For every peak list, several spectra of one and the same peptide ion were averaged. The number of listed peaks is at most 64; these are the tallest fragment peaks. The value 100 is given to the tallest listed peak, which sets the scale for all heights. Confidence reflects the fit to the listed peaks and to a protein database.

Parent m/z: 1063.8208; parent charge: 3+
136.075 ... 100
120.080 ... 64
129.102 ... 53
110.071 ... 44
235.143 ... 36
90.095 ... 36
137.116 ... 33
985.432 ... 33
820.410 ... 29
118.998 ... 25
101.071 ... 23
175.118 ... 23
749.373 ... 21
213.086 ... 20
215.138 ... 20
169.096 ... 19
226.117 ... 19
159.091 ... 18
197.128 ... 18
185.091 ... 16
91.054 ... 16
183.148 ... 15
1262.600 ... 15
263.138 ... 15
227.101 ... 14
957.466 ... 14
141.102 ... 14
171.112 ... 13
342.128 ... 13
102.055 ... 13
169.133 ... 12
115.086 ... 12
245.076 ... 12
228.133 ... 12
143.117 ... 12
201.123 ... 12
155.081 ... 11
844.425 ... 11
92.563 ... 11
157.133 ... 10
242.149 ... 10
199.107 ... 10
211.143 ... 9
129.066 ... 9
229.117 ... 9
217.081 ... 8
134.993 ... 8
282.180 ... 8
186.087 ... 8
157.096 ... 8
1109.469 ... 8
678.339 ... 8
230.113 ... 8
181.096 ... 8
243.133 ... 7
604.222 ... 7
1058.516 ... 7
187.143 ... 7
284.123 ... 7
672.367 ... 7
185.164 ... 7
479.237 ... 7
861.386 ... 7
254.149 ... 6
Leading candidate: YVSPDEFDEMKAEALAMGFTHAACGPFVR
Confidence: 90%
Could also be: none close
Modified residues: none
Molecular formula: C142H209N35O43S3
Bond coverage: 8 of 28
Protein: Lipoyl synthase (lipA, P60716)
Position in protein: 278-306
Taxon: Escherichia coli
Fragment matches:
136.075 ... 100 = Imm-Y
120.080 ... 64 = Imm-F
129.102 ... 53 = n/a
110.071 ... 44 = Imm-H
235.143 ... 36 = a2
90.095 ... 36 = n/a
137.116 ... 33 = n/a
985.432 ... 33 = n/a
820.410 ... 29 = y8
118.998 ... 25 = n/a
101.071 ... 23 = n/a
175.118 ... 23 = y1
749.373 ... 21 = y7
213.086 ... 20 = n/a
215.138 ... 20 = n/a
169.096 ... 19 = n/a
226.117 ... 19 = n/a
159.091 ... 18 = n/a
197.128 ... 18 = n/a
185.091 ... 16 = n/a
91.054 ... 16 = n/a
183.148 ... 15 = n/a
1262.600 ... 15 = y12
263.138 ... 15 = b2
227.101 ... 14 = n/a
957.466 ... 14 = y9
141.102 ... 14 = n/a
171.112 ... 13 = n/a
342.128 ... 13 = int. PDE
102.055 ... 13 = Imm-E
169.133 ... 12 = n/a
115.086 ... 12 = n/a
245.076 ... 12 = n/a
228.133 ... 12 = n/a
143.117 ... 12 = n/a
201.123 ... 12 = n/a
155.081 ... 11 = n/a
844.425 ... 11 = n/a
92.563 ... 11 = n/a
157.133 ... 10 = n/a
242.149 ... 10 = n/a
199.107 ... 10 = n/a
211.143 ... 9 = n/a
129.066 ... 9 = n/a
229.117 ... 9 = n/a
217.081 ... 8 = n/a
134.993 ... 8 = n/a
282.180 ... 8 = n/a
186.087 ... 8 = n/a
157.096 ... 8 = n/a
1109.469 ... 8 = n/a
678.339 ... 8 = y6
230.113 ... 8 = n/a
181.096 ... 8 = n/a
243.133 ... 7 = n/a
604.222 ... 7 = int. PDEFD
1058.516 ... 7 = y10
187.143 ... 7 = n/a
284.123 ... 7 = n/a
672.367 ... 7 = n/a
185.164 ... 7 = n/a
479.237 ... 7 = y9^2+
861.386 ... 7 = n/a
254.149 ... 6 = n/a

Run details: Sample origin: Escherichia coli. Fragmentation method: HCD.